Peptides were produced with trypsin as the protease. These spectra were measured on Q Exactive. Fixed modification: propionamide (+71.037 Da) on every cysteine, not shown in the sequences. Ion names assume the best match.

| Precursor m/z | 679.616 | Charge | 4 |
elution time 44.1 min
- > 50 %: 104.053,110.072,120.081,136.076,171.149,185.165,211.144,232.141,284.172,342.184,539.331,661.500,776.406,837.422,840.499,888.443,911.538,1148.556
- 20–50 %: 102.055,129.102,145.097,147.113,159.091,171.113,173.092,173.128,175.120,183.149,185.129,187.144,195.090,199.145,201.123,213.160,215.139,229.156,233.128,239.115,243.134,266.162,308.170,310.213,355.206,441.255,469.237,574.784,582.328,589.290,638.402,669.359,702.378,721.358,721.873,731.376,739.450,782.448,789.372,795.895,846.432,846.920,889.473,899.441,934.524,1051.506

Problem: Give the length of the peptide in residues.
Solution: 26 amino acid residues.

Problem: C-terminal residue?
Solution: That is lysine (K).

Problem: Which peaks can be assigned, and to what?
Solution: [(147.113, "y1 +K"), (284.172, "y2 +H"), (355.206, "y3 +A"), (539.331, "y5 +AL"), (638.402, "y6 +V"), (739.450, "y7 +T"), (840.499, "y8 +T"), (911.538, "y9 +A"), (342.184, "b3 +MPL"), (441.255, "b4 +V"), (669.359, "b6 +EV"), (782.448, "b7 +I"), (731.376, "b14^2+"), (795.895, "b15^2+ +E"), (846.432, "b16^2+ +T"), (129.102, "y1-H2O"), (266.162, "y2-H2O"), (837.422, "b16-H2O^2+"), (310.213, "internal PLV"), (102.055, "imm E"), (104.053, "imm M"), (110.072, "imm H")]

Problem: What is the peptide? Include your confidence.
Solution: MPLVEVIPHAGTSEETIATTVALAHK
Reliability: confident